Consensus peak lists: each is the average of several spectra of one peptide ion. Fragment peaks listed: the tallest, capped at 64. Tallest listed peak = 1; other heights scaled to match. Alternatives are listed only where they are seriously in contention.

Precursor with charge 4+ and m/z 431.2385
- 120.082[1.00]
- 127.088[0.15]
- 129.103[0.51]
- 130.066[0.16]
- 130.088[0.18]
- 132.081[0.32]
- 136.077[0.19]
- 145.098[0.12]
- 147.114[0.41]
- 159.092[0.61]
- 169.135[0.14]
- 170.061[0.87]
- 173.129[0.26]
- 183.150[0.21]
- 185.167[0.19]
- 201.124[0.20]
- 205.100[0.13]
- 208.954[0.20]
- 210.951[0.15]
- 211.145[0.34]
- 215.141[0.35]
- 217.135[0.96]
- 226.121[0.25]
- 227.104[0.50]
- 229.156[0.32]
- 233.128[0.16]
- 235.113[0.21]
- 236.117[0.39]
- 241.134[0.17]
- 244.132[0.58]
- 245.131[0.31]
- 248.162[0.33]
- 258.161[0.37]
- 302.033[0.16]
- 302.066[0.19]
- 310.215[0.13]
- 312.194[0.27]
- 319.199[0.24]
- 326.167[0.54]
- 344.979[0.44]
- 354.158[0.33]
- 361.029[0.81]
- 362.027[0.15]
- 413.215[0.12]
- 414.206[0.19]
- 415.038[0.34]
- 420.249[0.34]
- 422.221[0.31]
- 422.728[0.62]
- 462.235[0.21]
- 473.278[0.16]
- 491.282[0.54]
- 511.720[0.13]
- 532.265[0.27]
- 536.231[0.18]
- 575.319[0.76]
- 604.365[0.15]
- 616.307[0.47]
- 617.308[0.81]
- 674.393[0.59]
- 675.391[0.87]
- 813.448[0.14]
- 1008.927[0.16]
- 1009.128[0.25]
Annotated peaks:
- y1 +K, 147.114
- y2 +T, 248.162
- y3 +A, 319.199
- y4 +T, 420.249
- y5 +A, 491.282
- y6 +L, 604.365
- y1-H2O, 129.103
- y1-NH3, 130.088
- y5-H2O, 473.278
- b7-H2O, 813.448
- imm F, 120.082
Sequences that fit: {"EKIFEALESALATATK": 0.90}
Modifications: none
Chemical formula: C77H128N18O26
Calculated mass: 1720.9247 Da
Explained intensity: 18%
Bonds covered: 6 of 15
Organism: Escherichia coli

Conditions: Sample from Escherichia coli. MS/MS fragmentation: HCD.